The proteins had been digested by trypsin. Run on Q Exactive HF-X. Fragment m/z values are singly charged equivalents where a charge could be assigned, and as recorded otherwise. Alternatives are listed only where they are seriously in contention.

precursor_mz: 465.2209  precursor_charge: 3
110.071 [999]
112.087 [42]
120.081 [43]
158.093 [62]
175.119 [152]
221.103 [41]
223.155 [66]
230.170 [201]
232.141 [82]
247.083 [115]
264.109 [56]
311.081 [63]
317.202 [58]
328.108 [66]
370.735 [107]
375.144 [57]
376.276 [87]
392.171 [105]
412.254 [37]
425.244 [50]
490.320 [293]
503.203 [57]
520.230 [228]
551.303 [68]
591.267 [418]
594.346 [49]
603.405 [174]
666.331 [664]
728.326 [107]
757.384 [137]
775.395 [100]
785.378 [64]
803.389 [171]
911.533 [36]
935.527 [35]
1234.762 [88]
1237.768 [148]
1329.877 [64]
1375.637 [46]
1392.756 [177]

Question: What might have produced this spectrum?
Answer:
* (+229.16)-SFSDHAQC(+57.02)GR [very strong, 99%]

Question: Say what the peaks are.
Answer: [(110.07, "H immonium"), (112.09, "R-NH3 immonium"), (120.08, "F immonium"), (158.09, "y1-NH3"), (175.12, "y1"), (230.17, "intact tag"), (232.14, "y2"), (317.20, "b1"), (375.14, "y3-NH3"), (392.17, "y3"), (503.20, "y4-NH3"), (520.23, "y4"), (551.30, "b3"), (591.27, "y5"), (666.33, "b4"), (728.33, "y6"), (775.40, "a5"), (785.38, "b5-H2O"), (803.39, "b5")]

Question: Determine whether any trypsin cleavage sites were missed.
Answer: No.